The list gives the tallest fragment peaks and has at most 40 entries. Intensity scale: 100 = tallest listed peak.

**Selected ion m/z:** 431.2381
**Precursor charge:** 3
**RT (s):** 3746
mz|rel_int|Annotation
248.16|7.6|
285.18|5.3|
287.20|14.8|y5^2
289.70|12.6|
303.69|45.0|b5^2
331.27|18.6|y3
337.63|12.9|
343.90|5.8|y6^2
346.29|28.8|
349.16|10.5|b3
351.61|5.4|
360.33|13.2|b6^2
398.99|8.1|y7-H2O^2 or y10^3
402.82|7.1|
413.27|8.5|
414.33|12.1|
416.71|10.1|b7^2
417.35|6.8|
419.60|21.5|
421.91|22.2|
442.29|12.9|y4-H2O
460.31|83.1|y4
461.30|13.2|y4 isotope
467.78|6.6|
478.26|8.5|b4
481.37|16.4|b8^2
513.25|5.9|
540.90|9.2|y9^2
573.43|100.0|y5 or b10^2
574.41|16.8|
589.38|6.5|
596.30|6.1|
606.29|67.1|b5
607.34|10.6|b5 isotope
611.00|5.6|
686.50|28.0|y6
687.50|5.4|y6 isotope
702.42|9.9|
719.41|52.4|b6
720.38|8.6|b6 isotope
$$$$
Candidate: (+26)-ANHEQIIEAIK
P(correct): 60%
Alternative assignments: something else (prob. 40%)
Precursor neutral mass: 1290.692 Da

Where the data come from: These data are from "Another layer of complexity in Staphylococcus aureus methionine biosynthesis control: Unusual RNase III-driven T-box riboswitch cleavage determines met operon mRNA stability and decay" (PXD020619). This one is from Staphylococcus aureus subsp. aureus str. Newman. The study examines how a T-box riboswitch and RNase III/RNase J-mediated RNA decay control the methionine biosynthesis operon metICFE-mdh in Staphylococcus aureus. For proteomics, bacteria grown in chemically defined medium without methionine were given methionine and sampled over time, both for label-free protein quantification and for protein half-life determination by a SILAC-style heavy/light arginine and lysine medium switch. Digestion enzyme: trypsin. Peptides were fragmented with CID. Expect fragment mass errors of up to 0.5 m/z.